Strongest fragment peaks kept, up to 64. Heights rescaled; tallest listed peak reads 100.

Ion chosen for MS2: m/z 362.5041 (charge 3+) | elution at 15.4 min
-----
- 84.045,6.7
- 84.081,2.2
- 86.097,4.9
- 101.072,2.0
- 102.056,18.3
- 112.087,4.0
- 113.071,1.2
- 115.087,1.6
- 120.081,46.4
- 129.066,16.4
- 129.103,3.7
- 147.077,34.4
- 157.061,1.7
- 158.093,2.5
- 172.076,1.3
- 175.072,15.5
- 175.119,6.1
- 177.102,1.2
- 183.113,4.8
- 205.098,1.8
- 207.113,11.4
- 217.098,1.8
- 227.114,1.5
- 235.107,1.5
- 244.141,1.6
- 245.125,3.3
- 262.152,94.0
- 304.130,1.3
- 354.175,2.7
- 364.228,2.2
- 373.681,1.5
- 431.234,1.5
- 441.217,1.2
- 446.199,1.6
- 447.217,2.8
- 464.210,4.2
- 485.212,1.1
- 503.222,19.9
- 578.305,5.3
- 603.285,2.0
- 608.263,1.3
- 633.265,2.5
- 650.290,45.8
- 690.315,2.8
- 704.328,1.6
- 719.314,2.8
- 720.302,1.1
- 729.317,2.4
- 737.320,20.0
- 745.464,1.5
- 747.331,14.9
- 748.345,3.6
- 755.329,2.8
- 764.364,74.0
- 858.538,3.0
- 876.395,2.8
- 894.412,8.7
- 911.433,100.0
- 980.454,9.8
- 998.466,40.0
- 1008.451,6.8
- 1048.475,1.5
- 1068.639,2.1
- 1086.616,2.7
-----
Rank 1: SSFGSRSDSR
Certainty: firm
Modifications: none
Chemical formula: C42H68N16O18
Monoisotopic mass: 1084.4897 Da
Precursor error: +0.7 ppm
Backbone bonds with an ion: 7 of 9
Protein: ATP-dependent RNA helicase DDX3X (DDX3X, O00571)
Protein's organism: Homo sapiens
Observed mass: 1084.490 Da
Order taken from the database: S5-R6, S7-D8
Annotated peaks:
imm R-NH3 112.09
imm F 120.08
a2 147.08
b2-H2O 157.06
y1-NH3 158.09
b2 175.07
y1 175.12
internal-FG-CO 177.10
internal-FG 205.10
internal-SF-CO 207.11
internal-SF-H2O 217.10
internal-SF 235.11
y2-H2O 244.14
y2-NH3 245.13
y2 262.15
b3-H2O 304.13
y6^2+ 354.18
y7-H2O^2+ 373.68
y4-H2O 446.20
y8-H2O^2+ 447.22
y4 464.21
y5-NH3 603.29
y6-NH3 690.32
y7 764.36
y8-NH3 894.41
y8 911.43
y9-H2O 980.45
y9 998.47

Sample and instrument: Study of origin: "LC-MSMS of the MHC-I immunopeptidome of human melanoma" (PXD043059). The specimen is from Homo sapiens. Sample conditions: extract: MHC class I immunoprecipitated peptides. Protease: none. The measurements were made on orbitrap.